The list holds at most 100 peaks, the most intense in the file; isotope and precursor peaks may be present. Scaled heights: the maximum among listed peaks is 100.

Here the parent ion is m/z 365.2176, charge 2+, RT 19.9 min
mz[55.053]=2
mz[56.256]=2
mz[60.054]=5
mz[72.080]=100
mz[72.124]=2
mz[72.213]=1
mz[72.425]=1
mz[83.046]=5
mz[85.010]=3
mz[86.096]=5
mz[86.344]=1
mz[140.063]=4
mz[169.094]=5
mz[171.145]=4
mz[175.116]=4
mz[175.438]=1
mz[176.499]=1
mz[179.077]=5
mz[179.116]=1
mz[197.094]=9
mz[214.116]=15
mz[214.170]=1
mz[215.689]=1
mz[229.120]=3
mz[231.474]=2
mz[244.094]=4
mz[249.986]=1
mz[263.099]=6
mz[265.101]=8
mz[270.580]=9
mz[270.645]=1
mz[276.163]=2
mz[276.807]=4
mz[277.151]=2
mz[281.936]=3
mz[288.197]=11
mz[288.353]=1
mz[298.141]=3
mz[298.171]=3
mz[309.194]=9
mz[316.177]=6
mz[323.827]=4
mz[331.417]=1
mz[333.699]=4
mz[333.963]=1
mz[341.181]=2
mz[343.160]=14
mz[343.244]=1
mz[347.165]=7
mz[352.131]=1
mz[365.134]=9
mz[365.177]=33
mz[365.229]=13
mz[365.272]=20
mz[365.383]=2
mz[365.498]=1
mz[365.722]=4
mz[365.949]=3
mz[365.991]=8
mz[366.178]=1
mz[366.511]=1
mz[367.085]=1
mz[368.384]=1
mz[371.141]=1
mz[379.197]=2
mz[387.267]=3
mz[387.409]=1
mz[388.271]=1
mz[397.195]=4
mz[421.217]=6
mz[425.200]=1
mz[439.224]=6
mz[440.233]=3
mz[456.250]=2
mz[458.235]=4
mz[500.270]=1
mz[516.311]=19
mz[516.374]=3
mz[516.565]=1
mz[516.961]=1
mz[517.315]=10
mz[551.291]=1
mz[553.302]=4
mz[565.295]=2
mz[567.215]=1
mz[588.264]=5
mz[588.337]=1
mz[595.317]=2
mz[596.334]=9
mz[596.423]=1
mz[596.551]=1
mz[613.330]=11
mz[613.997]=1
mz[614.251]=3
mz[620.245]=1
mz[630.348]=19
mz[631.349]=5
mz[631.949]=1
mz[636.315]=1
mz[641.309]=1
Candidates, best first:
1. DLGGLVR	moderate
Fragment assignments:
ion	m/z
imm(V)	72.080
imm(L/I)	86.096
y1+	175.116
b2+	229.120
b4+	343.160
y3+	387.267
y3+ 13C	388.271
b5+	456.250

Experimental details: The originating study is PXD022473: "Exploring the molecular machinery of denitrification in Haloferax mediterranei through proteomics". The sample was taken from Haloferax mediterranei ATCC 33500. Sample details: strain: R-4 (ATCC 33500); material: membrane fraction (detergent micelles); genotype: wild type; treatment: anaerobic with 50 mM nitrate (denitrifying); time: 6 days anaerobic incubation; medium: 20% salt water with 0.5% yeast extract; extract: Triton X-100 solubilised membrane proteins; method: reversed-phase peptide LC, positive ESI QTOF, Auto MS/MS. The digesting enzyme was trypsin. Precursors were fragmented using CID.